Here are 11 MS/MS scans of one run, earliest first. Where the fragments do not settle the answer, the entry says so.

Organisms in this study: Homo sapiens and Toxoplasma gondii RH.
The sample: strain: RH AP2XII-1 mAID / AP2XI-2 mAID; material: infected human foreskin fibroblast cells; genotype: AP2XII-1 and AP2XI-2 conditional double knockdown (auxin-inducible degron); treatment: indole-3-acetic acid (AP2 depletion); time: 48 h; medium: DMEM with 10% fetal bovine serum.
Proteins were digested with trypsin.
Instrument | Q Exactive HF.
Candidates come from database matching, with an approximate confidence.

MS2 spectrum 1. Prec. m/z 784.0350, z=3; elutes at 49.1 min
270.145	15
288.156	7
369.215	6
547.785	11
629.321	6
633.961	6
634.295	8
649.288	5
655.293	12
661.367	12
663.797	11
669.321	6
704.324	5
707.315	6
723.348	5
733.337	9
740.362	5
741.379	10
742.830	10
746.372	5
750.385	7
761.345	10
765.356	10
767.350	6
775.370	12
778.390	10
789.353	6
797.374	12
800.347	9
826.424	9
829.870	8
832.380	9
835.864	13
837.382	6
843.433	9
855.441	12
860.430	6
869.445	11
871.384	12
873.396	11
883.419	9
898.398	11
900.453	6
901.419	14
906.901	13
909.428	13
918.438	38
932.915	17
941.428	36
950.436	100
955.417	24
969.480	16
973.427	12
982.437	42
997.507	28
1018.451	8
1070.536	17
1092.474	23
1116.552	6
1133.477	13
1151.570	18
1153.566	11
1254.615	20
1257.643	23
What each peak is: 270.145 b3-H2O, 288.156 b3, 369.215 b4-H2O, 661.367 y6, 733.337 y13^2, 797.374 y15^2, 855.441 y8, 950.436 y19-CH4SO^2, 969.480 y9, 973.427 y19-H2O^2, 982.437 y19^2, 1070.536 y10, 1254.615 y12-CH4SO
Putative peptide: SVTVPGSEGAM[Oxidation]TM[Oxidation]TNGHSQTVAR (fairly confident)
Elemental formula: C93H156N30O37S2
Calculated mass: 2349.0689 Da
Backbone bonds with an ion: 8 of 22

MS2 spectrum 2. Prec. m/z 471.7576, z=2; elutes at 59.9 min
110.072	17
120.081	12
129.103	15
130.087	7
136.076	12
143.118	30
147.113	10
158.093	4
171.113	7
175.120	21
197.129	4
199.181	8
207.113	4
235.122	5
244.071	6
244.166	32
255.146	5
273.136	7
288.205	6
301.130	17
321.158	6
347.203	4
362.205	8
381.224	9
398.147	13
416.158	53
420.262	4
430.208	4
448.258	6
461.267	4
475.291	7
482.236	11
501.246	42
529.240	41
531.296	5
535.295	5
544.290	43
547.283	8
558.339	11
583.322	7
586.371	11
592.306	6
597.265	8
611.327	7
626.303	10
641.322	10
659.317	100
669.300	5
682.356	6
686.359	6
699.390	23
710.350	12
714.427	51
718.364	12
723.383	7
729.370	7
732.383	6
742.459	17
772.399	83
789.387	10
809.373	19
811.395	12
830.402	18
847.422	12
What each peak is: 110.072 imm H, 129.103 y1-H2O, 130.087 y1-NH3, 136.076 imm Y, 143.118 a2, 147.113 y1, 171.113 b2, 244.166 y2, 321.158 y5-H2O^2, 381.224 y3, 416.158 int DYH, 529.240 int LDYH, 544.290 y4, 659.317 y5, 772.399 y6
Putative peptide: GLLDYHPK (confident)
Elemental formula: C44H67N11O12
Calculated mass: 941.4971 Da
Backbone bonds with an ion: 6 of 7

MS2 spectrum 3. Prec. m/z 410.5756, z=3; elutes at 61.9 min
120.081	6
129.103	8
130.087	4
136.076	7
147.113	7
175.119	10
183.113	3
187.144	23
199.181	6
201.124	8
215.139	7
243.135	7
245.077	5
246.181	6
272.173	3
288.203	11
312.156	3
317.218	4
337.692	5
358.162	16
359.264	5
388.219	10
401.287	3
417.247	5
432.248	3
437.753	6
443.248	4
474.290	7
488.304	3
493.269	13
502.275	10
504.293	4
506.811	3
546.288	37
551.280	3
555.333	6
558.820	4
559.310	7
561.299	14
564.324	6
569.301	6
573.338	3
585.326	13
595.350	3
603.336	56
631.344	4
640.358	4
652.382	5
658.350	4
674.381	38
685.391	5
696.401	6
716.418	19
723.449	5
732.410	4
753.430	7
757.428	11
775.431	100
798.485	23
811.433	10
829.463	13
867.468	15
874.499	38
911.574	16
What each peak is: 175.119 y1, 183.113 int VT-H2O, 199.181 a2, 201.124 int VT, 243.135 int LE, 288.203 y2, 337.692 y5^2, 388.219 y6^2, 417.247 y3, 437.753 y7^2, 443.248 int LEVT, 493.269 y8-H2O^2, 502.275 y8^2, 546.288 y4, 558.820 y9^2, 674.381 y5, 775.431 y6, 874.499 y7
Putative peptide: LLEVTKEELR (confident)
Elemental formula: C54H96N14O18
Calculated mass: 1228.7027 Da
Backbone bonds with an ion: 9 of 9
Looks chimeric with: TLEDIVK (2+), giving 147.113 y1, 215.139 b2, 246.181 y2, 359.264 y3, 474.290 y4, 603.336 y5, 716.418 y6

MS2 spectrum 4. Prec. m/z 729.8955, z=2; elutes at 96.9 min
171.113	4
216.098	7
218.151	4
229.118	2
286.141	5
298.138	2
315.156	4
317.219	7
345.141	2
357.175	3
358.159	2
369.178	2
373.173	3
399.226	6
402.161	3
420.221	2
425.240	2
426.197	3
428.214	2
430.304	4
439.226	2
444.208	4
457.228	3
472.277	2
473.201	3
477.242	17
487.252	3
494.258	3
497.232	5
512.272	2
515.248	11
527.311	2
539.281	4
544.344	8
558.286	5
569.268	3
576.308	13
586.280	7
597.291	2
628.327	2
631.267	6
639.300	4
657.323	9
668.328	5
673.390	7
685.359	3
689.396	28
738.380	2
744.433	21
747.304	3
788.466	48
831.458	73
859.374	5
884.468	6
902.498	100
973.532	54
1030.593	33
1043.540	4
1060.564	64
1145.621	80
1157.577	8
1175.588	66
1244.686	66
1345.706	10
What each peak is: 171.113 b2, 218.151 y2, 229.118 int LD, 286.141 int GLD, 317.219 y3, 345.141 int DSAA, 357.175 int ENI, 373.173 int GLDS, 399.226 b4, 402.161 int SAEN, 428.214 int AENI, 430.304 y4, 539.281 b6-H2O, 544.344 y5, 628.327 b7, 673.390 y6, 744.433 y7, 831.458 y8, 902.498 y9, 973.532 y10, 1043.540 y11-NH3, 1060.564 y11, 1157.577 y12-H2O, 1175.588 y12, 1345.706 y14
Putative peptide: LGLDSAASAENIVAK (confident)
Elemental formula: C62H107N17O23
Calculated mass: 1457.7726 Da
Backbone bonds with an ion: 13 of 14

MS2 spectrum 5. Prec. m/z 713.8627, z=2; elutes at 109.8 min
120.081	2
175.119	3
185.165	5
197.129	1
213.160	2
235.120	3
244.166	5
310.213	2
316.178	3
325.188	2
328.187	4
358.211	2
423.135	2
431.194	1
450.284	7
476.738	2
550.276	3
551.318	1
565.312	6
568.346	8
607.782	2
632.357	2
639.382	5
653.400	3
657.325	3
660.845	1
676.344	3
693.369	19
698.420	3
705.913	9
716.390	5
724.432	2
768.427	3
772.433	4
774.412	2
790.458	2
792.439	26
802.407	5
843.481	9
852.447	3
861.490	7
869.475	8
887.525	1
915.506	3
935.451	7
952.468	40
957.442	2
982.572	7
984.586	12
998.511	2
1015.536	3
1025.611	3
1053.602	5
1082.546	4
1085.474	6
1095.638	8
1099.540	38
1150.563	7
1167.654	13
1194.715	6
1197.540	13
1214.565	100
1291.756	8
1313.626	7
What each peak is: 120.081 imm F, 175.119 y1, 185.165 a2, 213.160 b2, 328.187 b3, 423.135 int DFC[Carbamidomethyl], 450.284 y3, 476.738 y7^2, 550.276 y8^2, 565.312 y4, 607.782 y9^2, 657.325 y10^2, 676.344 y5-NH3, 693.369 y5, 792.439 y6, 935.451 y7-NH3, 952.468 y7, 1099.540 y8, 1197.540 y9-NH3, 1214.565 y9, 1313.626 y10
Putative peptide: LVDFC[Carbamidomethyl]VQDFKR (confident)
Elemental formula: C64H99N17O18S
Calculated mass: 1425.7075 Da
Backbone bonds with an ion: 9 of 10

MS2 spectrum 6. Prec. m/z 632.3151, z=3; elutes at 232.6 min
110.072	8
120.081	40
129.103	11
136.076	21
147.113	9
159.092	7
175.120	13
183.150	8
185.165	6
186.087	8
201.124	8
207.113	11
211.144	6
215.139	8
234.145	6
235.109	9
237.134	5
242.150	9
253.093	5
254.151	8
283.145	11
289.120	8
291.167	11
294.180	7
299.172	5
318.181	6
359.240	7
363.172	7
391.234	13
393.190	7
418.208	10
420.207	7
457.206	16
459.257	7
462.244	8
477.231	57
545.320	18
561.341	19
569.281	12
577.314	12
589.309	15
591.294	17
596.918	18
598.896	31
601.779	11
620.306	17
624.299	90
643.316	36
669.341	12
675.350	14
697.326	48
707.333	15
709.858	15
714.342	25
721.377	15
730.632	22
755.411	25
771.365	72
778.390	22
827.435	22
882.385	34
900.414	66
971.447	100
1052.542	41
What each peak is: 120.081 imm F, 129.103 y1-H2O, 147.113 y1, 183.150 int PL-CO, 186.087 b2, 211.144 int PL, 234.145 y2, 242.150 int LQ, 291.167 y3, 299.172 b3, 420.207 y4, 477.231 y5, 591.294 y11^2, 624.299 y6, 714.342 b7, 771.365 y7, 900.414 y8, 971.447 y9
Putative peptide: ANLQGETPLAEFFGEGSK (confident)
Elemental formula: C84H127N21O29
Calculated mass: 1893.9109 Da
Backbone bonds with an ion: 12 of 17

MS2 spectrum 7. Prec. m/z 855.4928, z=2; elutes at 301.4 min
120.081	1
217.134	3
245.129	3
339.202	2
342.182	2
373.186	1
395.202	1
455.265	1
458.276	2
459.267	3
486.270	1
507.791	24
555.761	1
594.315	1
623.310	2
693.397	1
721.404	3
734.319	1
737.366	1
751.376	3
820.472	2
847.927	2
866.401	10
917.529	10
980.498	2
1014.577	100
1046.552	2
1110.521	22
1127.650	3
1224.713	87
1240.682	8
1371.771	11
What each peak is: 120.081 imm F, 217.134 int PF-CO, 245.129 int PF, 339.202 b4, 342.182 int PFP, 455.265 int LPFP, 458.276 a5, 459.267 y9^2, 486.270 b5, 507.791 y10^2, 721.404 y7, 820.472 y8, 917.529 y9, 1014.577 y10, 1127.650 y11, 1224.713 y12, 1371.771 y13
Putative peptide: AGLPFPLPPVASAAVFR (fairly confident)
Elemental formula: C83H128N20O19
Calculated mass: 1708.9665 Da
Backbone bonds with an ion: 7 of 16
Looks chimeric with: KDLYLASVFHATAFELDTDGNPFDQDIYGR (4+), giving 395.202 y3, 751.376 y6, 866.401 y7, 1110.521 y9

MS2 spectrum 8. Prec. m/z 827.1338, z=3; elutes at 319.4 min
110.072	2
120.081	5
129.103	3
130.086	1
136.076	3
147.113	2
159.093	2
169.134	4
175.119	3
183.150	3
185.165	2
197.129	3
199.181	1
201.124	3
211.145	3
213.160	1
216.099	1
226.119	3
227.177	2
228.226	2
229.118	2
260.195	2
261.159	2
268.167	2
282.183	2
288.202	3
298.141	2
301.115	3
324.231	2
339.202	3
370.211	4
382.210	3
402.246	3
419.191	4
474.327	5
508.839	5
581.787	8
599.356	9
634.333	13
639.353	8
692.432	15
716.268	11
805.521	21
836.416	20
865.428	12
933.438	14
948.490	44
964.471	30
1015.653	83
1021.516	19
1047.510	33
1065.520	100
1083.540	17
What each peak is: 110.072 imm H, 120.081 imm F, 129.103 y1-H2O, 130.086 y1-NH3, 147.113 y1, 169.134 int PV-CO, 183.150 int PL-CO, 185.165 a2, 197.129 int PV, 199.181 int LL-CO, 201.124 int LS, 211.145 int PL, 213.160 b2, 227.177 int LL, 260.195 y2, 268.167 int PVA, 282.183 b3-H2O, 382.210 int PVAN, 474.327 y4, 581.787 b11-H2O^2, 692.432 y6, 805.521 y7, 964.471 b9-H2O, 1015.653 y9, 1065.520 b10-H2O, 1083.540 b10
Putative peptide: VLSLHEDSTTPVANPLLAFTLIK (fairly confident)
Elemental formula: C114H187N27O34
Calculated mass: 2478.3734 Da
Backbone bonds with an ion: 8 of 22

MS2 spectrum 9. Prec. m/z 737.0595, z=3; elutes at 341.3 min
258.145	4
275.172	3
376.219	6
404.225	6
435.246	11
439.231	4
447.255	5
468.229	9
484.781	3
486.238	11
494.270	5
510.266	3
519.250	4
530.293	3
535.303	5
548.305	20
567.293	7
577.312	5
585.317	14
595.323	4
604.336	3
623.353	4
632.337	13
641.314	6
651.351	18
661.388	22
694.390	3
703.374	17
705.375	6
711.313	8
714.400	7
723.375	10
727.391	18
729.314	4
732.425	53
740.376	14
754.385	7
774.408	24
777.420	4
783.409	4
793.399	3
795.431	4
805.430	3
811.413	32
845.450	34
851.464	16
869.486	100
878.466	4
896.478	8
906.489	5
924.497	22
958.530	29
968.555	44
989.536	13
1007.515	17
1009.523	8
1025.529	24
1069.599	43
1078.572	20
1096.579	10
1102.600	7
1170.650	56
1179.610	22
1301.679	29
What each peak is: 404.225 y3, 519.250 y4, 632.337 y5, 703.374 y6, 711.313 b7-H2O, 729.314 b7, 732.425 y14-NH3^2, 774.408 y7, 845.450 y8, 958.530 y9
Putative peptide: EAGGDIWPQALLLAAAIDQTR (fairly confident)
Elemental formula: C98H157N27O31
Calculated mass: 2208.1539 Da
Backbone bonds with an ion: 8 of 20

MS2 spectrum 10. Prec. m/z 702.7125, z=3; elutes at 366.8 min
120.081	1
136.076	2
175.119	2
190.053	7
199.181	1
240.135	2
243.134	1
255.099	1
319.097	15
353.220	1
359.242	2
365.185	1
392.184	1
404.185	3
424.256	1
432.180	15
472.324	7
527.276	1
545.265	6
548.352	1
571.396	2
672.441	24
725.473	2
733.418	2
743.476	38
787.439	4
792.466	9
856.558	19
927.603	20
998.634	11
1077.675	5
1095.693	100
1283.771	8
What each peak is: 136.076 imm Y, 175.119 y1, 190.053 b1, 240.135 int PAA, 243.134 int EL, 255.099 b2-CH4SO, 319.097 b2, 353.220 int PAAL, 359.242 y3, 392.184 int IYD, 404.185 a3, 424.256 int PAALA, 432.180 b3, 472.324 y4, 545.265 b4, 548.352 y11^2, 571.396 y5, 672.441 y6, 725.473 y7-H2O, 743.476 y7, 856.558 y8, 927.603 y9, 998.634 y10, 1077.675 y11-H2O, 1095.693 y11, 1283.771 y13
Putative peptide: [Acetyl]-M[Oxidation]ELIYDSTPAALATVLLAR (confident)
Elemental formula: C94H156N22O30S
Calculated mass: 2105.1078 Da
Backbone bonds with an ion: 15 of 18

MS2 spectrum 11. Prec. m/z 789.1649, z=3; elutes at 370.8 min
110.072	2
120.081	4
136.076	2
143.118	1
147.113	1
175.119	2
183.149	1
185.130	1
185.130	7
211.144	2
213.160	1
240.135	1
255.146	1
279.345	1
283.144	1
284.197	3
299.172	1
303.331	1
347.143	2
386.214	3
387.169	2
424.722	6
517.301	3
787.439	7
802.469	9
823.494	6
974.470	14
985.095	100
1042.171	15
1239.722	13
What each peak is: 175.119 y1, 183.149 int LP-CO, 185.130 b2, 211.144 int LP, 213.160 int LV, 255.146 y2-NH3, 284.197 b3, 823.494 y15^2, 985.095 y18^2
Putative peptide: ALVLPLLQLALSRPDVVVVPPR (tentative)